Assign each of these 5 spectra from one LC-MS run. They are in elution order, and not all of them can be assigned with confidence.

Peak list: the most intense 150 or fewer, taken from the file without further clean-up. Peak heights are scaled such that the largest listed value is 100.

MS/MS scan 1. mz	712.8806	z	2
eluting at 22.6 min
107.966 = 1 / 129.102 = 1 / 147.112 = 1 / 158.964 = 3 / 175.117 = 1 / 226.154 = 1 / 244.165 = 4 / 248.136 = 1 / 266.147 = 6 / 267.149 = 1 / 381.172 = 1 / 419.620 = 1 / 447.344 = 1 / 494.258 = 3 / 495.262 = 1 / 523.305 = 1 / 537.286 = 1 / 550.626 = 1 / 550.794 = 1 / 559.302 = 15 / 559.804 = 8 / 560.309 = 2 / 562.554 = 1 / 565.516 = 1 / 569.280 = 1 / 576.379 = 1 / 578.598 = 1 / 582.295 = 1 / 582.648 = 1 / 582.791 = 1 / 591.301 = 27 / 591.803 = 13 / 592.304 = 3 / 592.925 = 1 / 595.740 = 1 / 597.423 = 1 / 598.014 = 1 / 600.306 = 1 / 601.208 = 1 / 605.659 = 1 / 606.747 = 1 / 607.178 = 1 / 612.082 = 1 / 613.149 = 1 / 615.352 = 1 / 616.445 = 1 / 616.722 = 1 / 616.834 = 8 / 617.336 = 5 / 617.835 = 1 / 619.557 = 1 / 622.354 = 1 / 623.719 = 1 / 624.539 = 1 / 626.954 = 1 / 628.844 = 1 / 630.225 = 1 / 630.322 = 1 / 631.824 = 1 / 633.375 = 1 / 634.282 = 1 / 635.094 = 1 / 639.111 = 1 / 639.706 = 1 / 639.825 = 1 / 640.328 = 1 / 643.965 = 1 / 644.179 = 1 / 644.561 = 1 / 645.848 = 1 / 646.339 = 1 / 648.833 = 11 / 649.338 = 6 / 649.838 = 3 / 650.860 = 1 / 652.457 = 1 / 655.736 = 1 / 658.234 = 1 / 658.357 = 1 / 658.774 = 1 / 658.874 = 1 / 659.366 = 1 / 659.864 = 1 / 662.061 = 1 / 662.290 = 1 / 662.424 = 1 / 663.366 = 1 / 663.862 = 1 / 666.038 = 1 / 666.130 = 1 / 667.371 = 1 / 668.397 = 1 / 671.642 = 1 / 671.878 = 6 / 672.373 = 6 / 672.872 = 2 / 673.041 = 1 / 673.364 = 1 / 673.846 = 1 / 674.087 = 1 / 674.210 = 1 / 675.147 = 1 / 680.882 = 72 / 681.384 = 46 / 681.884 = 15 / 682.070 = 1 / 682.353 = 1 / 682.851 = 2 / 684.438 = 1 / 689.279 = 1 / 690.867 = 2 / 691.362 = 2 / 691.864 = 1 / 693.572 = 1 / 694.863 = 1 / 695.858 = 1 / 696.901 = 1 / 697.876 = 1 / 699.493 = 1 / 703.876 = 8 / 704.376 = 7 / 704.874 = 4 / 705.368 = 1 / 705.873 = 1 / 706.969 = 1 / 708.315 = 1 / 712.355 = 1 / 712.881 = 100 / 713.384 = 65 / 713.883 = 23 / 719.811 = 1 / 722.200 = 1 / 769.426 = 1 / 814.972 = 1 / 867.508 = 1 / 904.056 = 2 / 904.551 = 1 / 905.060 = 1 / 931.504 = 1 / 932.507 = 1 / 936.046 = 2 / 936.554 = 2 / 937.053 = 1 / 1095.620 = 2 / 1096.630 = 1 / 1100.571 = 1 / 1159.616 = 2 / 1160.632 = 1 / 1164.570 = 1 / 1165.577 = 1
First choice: no peptide assigned

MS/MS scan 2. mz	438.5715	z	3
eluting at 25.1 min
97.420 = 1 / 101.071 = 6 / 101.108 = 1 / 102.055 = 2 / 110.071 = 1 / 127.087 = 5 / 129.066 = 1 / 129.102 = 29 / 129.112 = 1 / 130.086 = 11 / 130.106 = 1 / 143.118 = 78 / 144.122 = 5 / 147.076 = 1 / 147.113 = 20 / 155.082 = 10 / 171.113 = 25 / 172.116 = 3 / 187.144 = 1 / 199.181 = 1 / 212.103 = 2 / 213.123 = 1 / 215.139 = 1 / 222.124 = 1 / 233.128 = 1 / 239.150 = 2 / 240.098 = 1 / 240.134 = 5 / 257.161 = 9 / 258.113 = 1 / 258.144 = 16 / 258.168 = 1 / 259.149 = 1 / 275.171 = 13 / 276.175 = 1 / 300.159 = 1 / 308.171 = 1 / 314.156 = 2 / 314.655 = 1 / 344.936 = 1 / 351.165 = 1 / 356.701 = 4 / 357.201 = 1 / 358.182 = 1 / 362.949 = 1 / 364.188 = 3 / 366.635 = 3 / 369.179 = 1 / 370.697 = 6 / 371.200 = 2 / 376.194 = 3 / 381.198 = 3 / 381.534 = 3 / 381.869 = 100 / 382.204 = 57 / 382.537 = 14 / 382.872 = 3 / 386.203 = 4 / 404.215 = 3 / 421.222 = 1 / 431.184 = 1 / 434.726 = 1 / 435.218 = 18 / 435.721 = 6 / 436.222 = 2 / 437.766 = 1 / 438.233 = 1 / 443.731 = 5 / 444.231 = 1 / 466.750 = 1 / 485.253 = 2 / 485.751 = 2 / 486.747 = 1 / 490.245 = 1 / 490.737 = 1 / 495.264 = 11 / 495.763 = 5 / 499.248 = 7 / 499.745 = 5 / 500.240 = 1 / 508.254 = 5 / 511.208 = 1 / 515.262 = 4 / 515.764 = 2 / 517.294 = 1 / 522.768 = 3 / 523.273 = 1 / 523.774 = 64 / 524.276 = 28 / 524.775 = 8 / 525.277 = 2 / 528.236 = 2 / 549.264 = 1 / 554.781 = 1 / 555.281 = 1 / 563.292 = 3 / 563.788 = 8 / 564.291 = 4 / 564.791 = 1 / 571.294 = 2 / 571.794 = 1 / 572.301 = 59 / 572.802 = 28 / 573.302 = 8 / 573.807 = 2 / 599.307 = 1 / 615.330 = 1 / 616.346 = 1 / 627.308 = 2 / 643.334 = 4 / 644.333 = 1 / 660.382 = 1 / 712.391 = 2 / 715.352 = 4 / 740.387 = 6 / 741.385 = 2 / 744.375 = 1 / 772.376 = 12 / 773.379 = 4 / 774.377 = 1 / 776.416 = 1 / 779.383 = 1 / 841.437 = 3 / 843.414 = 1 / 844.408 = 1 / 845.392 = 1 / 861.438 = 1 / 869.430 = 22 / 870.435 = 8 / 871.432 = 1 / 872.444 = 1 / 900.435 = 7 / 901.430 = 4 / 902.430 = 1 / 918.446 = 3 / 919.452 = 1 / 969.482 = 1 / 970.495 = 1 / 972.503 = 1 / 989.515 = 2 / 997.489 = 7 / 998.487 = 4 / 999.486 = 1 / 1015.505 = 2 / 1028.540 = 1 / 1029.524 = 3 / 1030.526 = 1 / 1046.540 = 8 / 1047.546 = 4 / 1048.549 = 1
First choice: AVPGGGCRVIEQK
Estimated confidence: 90%
Peaks accounted for: y11+++ at 381.869; a2 at 143.118; y10++ at 523.774; y11++ at 572.301; y11+++ M+1 at 382.204; y1-H2O at 129.102; y11++ M+1 at 572.802; y10++ M+1 at 524.276; b2 at 171.113; y1 at 147.113; y2-NH3 at 258.144; y11+++ M+2 at 382.537; y2 at 275.171; y1-NH3 at 130.086; y9++ at 495.264; int PG at 155.082; y2-H2O at 257.161; y10++ M+2 at 524.775; y11++ M+2 at 573.302; y10 at 1046.540; y11-NH3++ at 563.788; imm Q at 101.071; y9++ M+1 at 495.763; int PG-CO at 127.087; a2 M+1 at 144.122; y3-H2O at 386.203; y11-NH3++ M+1 at 564.291; y10-NH3++ at 515.262; y10 M+1 at 1047.546; y3 at 404.215; y11+++ M+3 at 382.872; y11-H2O++ at 563.292; y10-NH3 at 1029.524; b2 M+1 at 172.116; y11++ M+3 at 573.807; y10++ M+3 at 525.277; imm E at 102.055; y9 at 989.515; int PGGGCR at 528.236; int PGG at 212.103; y10-NH3++ M+1 at 515.764; b6-H2O at 421.222; y10-NH3 M+1 at 1030.526; imm R at 129.112; y11-NH3++ M+2 at 564.791; y10-H2O at 1028.540; imm K at 101.108; y2 M+1 at 276.175; y2-NH3 M+1 at 259.149; y4 at 517.294; y8++ at 466.750; y10 M+2 at 1048.549; y1-H2O M+1 at 130.106; y9-NH3++ at 486.747

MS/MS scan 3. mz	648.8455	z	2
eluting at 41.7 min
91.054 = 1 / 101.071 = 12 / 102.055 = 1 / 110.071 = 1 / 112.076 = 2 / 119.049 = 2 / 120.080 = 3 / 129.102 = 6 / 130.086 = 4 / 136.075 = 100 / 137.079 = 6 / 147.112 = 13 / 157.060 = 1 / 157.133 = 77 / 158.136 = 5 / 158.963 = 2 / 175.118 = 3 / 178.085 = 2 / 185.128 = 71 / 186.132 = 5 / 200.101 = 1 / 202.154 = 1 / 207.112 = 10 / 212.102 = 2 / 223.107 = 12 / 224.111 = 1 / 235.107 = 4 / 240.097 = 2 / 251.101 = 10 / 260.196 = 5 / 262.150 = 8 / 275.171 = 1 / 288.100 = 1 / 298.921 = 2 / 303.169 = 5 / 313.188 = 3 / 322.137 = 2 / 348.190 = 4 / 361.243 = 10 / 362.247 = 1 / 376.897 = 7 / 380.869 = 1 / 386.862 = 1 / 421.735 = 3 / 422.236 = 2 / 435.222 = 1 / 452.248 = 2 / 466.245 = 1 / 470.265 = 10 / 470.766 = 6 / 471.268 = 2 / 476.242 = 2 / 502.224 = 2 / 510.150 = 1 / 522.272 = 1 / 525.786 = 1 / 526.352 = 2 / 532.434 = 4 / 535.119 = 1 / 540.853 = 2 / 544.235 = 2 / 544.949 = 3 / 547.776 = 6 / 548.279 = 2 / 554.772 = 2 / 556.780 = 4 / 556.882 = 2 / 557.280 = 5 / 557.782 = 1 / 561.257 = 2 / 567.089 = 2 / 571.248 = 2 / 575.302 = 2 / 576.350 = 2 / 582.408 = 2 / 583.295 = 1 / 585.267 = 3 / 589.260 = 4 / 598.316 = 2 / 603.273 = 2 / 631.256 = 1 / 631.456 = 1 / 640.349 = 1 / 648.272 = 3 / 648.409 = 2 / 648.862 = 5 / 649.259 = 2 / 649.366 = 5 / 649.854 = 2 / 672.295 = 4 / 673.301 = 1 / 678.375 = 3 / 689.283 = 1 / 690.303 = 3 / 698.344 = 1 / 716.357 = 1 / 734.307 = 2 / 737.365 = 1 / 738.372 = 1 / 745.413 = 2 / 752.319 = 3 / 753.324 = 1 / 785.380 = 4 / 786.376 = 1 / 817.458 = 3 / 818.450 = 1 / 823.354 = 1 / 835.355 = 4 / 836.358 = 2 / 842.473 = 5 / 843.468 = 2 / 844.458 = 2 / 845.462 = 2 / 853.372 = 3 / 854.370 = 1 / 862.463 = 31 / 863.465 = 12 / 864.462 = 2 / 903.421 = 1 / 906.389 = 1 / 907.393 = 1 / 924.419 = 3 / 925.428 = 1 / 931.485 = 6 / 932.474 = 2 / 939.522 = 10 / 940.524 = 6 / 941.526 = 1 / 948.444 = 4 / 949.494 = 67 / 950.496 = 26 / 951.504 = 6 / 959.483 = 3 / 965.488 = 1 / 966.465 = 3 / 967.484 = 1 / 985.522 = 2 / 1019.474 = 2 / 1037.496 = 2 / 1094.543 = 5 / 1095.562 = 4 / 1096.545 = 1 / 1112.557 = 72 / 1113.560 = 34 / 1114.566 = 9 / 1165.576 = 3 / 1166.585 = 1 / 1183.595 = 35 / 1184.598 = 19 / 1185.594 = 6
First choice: IAYSKDFE[-18.0106]TLK
Estimated confidence: 45%
Close rivals: IAYSKD[-18.0106]FETLK (40%)
The doubt is over which residue is modified.
Peaks accounted for (top candidate): imm Y at 136.075; a2 at 157.133; y9 at 1112.557; b2 at 185.128; y8 at 949.494; y10 at 1183.595; y9 M+1 at 1113.560; y7 at 862.463; y8 M+1 at 950.496; y10 M+1 at 1184.598; y1 at 147.112; int YS-CO at 223.107; y7 M+1 at 863.465; int AY-CO at 207.112; y3 at 361.243; int YS at 251.101; y9 M+2 at 1114.566; imm Y M+1 at 137.079; y1-H2O at 129.102; y8-H2O at 931.485; y9-H2O++ at 547.776; y8 M+2 at 951.504; y10 M+2 at 1185.594; b2 M+1 at 186.132; y9-H2O at 1094.543; y9++ M+1 at 557.280; y2 at 260.196; a2 M+1 at 158.136; b3 at 348.190; y1-NH3 at 130.086; y9++ at 556.780; int AY at 235.107; y10-H2O at 1165.576; imm F at 120.080; b9 at 1037.496; y9-H2O++ M+1 at 548.279; y8-NH3 at 932.474; int KDFE[-18.0106] at 502.224; int AYS at 322.137; y7-H2O M+1 at 845.462; y7-H2O at 844.458; y7 M+2 at 864.462; b9-H2O at 1019.474; y3 M+1 at 362.247; y6-H2O at 716.357; y10-H2O M+1 at 1166.585; y8-H2O++ at 466.245; y9++ M+2 at 557.782; int YS-CO M+1 at 224.111; b4 at 435.222; y10-H2O++ at 583.295

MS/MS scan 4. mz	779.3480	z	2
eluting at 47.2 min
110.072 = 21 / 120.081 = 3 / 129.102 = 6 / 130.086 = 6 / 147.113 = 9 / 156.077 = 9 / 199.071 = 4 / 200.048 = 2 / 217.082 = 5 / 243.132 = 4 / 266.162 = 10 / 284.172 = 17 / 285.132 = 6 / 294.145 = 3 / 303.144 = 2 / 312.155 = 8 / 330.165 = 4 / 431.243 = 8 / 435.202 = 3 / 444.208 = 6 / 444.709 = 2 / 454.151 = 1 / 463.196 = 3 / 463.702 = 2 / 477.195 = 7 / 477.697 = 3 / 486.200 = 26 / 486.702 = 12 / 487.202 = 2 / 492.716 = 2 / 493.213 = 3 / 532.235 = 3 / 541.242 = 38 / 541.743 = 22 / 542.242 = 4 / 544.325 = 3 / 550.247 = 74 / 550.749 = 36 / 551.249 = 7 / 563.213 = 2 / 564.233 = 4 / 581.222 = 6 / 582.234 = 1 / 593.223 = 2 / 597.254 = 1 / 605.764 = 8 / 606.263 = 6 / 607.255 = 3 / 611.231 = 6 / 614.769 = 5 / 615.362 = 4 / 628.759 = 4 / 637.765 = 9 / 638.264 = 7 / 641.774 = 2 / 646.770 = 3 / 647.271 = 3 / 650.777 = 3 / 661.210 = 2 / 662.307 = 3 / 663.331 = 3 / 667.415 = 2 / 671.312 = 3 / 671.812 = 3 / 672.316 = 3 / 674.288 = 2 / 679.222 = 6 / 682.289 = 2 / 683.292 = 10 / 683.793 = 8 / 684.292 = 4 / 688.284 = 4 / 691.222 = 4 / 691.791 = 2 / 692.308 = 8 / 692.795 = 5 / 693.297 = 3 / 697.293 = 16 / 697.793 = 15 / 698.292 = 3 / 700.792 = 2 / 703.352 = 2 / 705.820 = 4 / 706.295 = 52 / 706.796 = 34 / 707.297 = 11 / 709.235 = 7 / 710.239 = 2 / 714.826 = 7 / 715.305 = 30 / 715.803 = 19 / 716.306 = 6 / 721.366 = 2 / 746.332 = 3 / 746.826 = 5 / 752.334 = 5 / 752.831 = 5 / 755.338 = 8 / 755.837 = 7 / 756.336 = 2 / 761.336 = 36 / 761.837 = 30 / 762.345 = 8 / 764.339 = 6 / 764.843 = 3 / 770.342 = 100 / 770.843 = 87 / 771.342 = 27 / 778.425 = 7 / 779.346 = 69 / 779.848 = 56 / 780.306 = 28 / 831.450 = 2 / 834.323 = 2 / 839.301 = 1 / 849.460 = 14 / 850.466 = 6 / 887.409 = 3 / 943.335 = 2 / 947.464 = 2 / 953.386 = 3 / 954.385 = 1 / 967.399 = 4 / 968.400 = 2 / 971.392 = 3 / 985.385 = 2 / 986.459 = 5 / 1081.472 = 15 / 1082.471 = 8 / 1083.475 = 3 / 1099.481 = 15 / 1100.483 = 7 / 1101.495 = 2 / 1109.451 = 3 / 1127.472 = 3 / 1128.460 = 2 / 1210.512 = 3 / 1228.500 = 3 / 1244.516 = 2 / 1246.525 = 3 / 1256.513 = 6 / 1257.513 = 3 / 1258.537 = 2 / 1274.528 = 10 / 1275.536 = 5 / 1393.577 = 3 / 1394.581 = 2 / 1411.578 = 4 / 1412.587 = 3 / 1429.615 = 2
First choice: ESLEPDAYALFHK, carrying a calcium ion in place of two protons (+37.947 Da) at an undetermined site
Estimated confidence: 90%
Peaks accounted for: parent-H2O++ at 770.342; parent-H2O++ M+1 at 770.843; y9++ at 550.247; parent++ at 779.346; parent++ M+1 at 779.848; b12++ at 706.295; y9-H2O++ at 541.242; y9++ M+1 at 550.749; b12++ M+1 at 706.796; parent-H2O++ M+2 at 771.342; y9-H2O++ M+1 at 541.743; imm H at 110.072; y2 at 284.172; b12-H2O++ at 697.293; y9-H2O at 1081.472; y9 at 1099.481; b12-H2O++ M+1 at 697.793; y7 at 849.460; b12++ M+2 at 707.297; y2-H2O at 266.162; b11 at 1274.528; y1 at 147.113; y10-H2O++ at 605.764; b3-H2O at 312.155; y3 at 431.243; y9-H2O M+1 at 1082.471; y9++ M+2 at 551.249; y12++ at 714.826; b6 at 709.235; y9 M+1 at 1100.483; y1-NH3 at 130.086; int FH at 285.132; y7 M+1 at 850.466; y1-H2O at 129.102; y10-H2O++ M+1 at 606.263; b11-H2O at 1256.513; b2 at 217.082; b11 M+1 at 1275.536; y10++ at 614.769; y9-H2O++ M+2 at 542.242; y12-H2O++ at 705.820; int LE at 243.132; b12 at 1411.578; y5 at 615.362; b2-H2O at 199.071; b6-H2O at 691.222; b3 at 330.165; y10-H2O at 1210.512; y4 at 544.325; y11++ M+1 at 671.812; y11++ at 671.312; a11 at 1246.525; b10-H2O at 1109.451; b12-H2O at 1393.577; y11-H2O++ at 662.307; b12-H2O++ M+2 at 698.292; y9-H2O M+2 at 1083.475; imm F at 120.081; b11-H2O M+1 at 1257.513; y8-NH3++ at 493.213; y11++ M+2 at 672.316; b12 M+1 at 1412.587; b6 M+1 at 710.239; b8 at 943.335; y8-H2O++ at 492.716; b12-H2O M+1 at 1394.581; y9 M+2 at 1101.495

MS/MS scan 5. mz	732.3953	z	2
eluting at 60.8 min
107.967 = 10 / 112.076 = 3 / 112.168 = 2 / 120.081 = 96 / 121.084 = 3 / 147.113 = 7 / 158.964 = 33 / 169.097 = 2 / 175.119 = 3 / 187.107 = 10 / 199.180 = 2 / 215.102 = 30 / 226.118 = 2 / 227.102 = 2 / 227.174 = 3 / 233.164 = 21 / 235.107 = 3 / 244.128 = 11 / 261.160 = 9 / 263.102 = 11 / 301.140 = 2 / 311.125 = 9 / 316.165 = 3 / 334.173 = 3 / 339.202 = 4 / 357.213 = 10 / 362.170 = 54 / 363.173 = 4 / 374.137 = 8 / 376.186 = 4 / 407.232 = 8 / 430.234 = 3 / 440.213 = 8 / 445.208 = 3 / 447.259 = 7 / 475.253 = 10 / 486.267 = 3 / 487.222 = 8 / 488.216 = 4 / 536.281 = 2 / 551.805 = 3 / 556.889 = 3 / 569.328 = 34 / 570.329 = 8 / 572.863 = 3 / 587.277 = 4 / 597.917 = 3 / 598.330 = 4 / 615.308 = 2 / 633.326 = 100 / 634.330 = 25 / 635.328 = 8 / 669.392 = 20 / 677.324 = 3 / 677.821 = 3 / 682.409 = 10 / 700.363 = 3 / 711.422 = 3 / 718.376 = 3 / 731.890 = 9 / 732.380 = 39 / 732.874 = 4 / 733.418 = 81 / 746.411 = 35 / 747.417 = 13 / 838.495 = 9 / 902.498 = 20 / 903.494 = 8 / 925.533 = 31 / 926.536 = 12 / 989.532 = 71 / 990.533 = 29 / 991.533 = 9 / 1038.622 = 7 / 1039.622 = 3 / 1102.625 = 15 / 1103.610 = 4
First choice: VDFLSK[+27.9949]LPEM[+15.9949]LK
Estimated confidence: 90%
Peaks accounted for: y5 at 633.326; imm F at 120.081; y8 at 989.532; b3 at 362.170; y6 at 746.411; y5-CH4SO at 569.328; y8-CH4SO at 925.533; b2 at 215.102; y8 M+1 at 990.533; y5 M+1 at 634.330; int FL-CO at 233.164; y7 at 902.498; y9 at 1102.625; y6 M+1 at 747.417; y8-CH4SO M+1 at 926.536; int SK[+27.9949] at 244.128; int DF at 263.102; b4 at 475.253; a2 at 187.107; int LSK[+27.9949] at 357.213; y6-CH4SO at 682.409; int FL at 261.160; y8 M+2 at 991.533; y7 M+1 at 903.494; y5-CH4SO M+1 at 570.329; int PEM[+15.9949] at 374.137; y5 M+2 at 635.328; int LPEM[+15.9949] at 487.222; y3 at 407.232; y9-CH4SO at 1038.622; a4 at 447.259; y1 at 147.113; b3 M+1 at 363.173; int LSK[+27.9949]-H2O at 339.202; int DFL at 376.186; imm F M+1 at 121.084; b6-H2O at 700.363; b6 at 718.376; int DF-CO at 235.107; y8-H2O++ at 486.267; y9-CH4SO M+1 at 1039.622; a3 at 334.173; int PE at 227.102; int SK[+27.9949]-H2O at 226.118

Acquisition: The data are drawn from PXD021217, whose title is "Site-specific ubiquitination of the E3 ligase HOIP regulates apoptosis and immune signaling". The sample originates from Homo sapiens. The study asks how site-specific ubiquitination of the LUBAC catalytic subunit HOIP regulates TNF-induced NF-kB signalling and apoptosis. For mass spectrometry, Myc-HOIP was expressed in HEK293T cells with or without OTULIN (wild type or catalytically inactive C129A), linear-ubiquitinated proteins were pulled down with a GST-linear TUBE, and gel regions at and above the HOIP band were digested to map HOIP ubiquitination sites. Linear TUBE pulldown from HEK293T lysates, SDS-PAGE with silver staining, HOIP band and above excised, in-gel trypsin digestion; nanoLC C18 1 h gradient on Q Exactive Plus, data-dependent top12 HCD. The sample: strain: HEK293T; material: cells; extract: GST-linear TUBE pulldown, in-gel tryptic digest. The enzyme used for digestion was trypsin. MS/MS fragmentation: HCD.